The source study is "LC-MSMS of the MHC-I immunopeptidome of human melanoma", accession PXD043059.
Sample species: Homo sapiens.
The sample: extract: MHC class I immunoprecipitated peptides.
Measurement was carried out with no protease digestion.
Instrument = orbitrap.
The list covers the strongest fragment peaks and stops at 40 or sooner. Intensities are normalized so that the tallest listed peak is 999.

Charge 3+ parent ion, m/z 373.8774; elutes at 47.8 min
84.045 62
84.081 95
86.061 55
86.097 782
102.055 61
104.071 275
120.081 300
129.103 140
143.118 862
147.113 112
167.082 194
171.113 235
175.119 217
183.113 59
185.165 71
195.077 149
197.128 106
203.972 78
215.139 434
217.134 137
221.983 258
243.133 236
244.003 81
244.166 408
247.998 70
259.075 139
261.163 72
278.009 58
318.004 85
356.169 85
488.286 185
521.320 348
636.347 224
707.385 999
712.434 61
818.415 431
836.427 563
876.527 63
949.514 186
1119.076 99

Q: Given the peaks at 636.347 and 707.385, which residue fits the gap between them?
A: The peaks are 71.038 apart, matching alanine (A) with residue mass 71.037.

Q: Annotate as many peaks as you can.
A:
- 175.119: y1+
- 521.320: y4+
- 261.163: y4++
- 636.347: y5+
- 707.385: y6+
- 836.427: y7+
- 949.514: y8+
- 171.113: b2+
- 818.415: y7-H2O+
- 143.118: a2+
- 215.139: internal LE-CO
- 243.133: internal LE
- 84.045: imm E-H2O
- 84.081: imm K-NH3
- 86.097: imm L/I
- 102.055: imm E
- 120.081: imm F

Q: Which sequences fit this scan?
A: AVLEADFAKR, almost certain

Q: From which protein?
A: Proteasome subunit beta type-7 (PSMB7, Q99436), residues 23 to 32.